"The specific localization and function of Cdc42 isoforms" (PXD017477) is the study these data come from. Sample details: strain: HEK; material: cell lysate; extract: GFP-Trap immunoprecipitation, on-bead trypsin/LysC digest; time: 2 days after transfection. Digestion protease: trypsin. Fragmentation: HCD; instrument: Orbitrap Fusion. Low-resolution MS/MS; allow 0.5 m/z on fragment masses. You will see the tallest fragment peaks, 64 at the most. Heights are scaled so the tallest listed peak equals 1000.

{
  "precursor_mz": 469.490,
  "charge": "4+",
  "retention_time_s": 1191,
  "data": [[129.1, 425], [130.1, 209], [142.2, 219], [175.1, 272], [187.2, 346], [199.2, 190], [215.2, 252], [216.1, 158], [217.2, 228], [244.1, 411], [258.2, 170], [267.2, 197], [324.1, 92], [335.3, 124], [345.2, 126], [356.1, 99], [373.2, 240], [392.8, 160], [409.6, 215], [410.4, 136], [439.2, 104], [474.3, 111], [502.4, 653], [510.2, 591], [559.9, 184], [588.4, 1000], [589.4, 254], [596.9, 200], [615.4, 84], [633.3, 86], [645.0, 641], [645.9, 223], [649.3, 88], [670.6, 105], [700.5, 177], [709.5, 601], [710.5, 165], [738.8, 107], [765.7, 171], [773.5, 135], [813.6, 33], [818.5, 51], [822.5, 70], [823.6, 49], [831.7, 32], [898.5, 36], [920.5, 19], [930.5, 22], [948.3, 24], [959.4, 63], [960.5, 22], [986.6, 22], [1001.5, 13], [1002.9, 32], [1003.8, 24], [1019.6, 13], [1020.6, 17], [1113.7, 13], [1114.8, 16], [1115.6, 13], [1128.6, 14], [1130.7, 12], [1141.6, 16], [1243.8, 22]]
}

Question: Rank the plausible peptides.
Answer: {"LTDQEIGDGKGLDMARR": "99%"}

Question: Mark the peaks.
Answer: y11^2+ 588.4 | y9^2+ 502.4 | y12^2+ 645.0 | y13^2+ 709.5 | a2 187.2 | y1 175.1 | b2 215.2 | y4^2+ 267.2 | y10^2+ 559.9 | b6 700.5 | y11^3+ 392.8 | y9^3+ 335.3 | y7 818.5 | y9-17 986.6

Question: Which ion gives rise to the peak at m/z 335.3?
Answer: The m/z 335.3 peak is y9^3+, meaning the last 9 residues (GKGLDMARR), charge 3+.

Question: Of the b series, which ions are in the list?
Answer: b2 and b6.